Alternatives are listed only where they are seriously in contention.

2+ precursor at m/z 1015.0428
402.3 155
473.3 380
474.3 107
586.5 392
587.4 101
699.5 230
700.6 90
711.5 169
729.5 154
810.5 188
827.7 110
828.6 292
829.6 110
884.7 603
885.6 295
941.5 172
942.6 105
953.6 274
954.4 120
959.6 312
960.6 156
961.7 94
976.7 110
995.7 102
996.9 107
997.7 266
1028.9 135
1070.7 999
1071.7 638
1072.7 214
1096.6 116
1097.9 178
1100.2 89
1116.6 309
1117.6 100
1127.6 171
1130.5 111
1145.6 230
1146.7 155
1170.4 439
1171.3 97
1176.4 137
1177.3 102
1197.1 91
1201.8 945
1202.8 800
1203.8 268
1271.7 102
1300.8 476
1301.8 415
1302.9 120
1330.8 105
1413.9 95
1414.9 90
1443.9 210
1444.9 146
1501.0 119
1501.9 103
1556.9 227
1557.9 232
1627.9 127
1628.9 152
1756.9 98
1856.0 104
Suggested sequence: VSGGLDSLVMGEGQILAQVR
Reliability: 0.99
Modified residues: none
Molecular formula: C86H149N25O29S
Monoisotopic mass: 2028.0674 Da
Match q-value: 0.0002
From protein: Glutamyl-tRNA reductase (HemA, Q9FPR7)
Residues: 182-201
Taxon: Chlamydomonas reinhardtii
Order not fixed by the main ion series: V1-D6, G11-E12, Q18-R20
Labelled peaks:
402.3 y(3)
473.3 y(4)
474.3 y(4) isotope
586.5 y(5)
587.4 y(5) isotope
699.5 y(6)
700.6 y(6) isotope
711.5 b(8)-H2O
729.5 b(8)
810.5 b(9)-H2O or y(7)-NH3
827.7 y(7)
828.6 b(9)
829.6 b(9) isotope
884.7 y(8)
885.6 y(8) isotope
941.5 b(10)-H2O
942.6 b(10)-H2O isotope
959.6 b(10)
960.6 b(10) isotope
995.7 y(9)-H2O
1070.7 y(10)
1071.7 y(10) isotope
1127.6 b(12)-H2O
1145.6 b(12)
1146.7 b(12) isotope
1201.8 y(11)
1300.8 y(12)
1301.8 y(12) isotope
1330.8 b(14)
1413.9 y(13)
1414.9 y(13) isotope
1443.9 b(15)
1444.9 b(15) isotope
1501.0 y(14)
1501.9 y(14) isotope
1556.9 b(16)
1557.9 b(16) isotope
1627.9 b(17)
1628.9 b(17) isotope

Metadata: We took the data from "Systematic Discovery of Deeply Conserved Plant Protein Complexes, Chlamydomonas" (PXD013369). The sample under study is from Chlamydomonas reinhardtii. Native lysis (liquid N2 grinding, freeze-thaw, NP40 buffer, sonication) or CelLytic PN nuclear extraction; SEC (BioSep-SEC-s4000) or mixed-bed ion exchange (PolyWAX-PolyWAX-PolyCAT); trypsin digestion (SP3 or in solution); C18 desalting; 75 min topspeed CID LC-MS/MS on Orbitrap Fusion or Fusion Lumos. Cleaved with trypsin. Fragment m/z values are accurate only to about 0.5.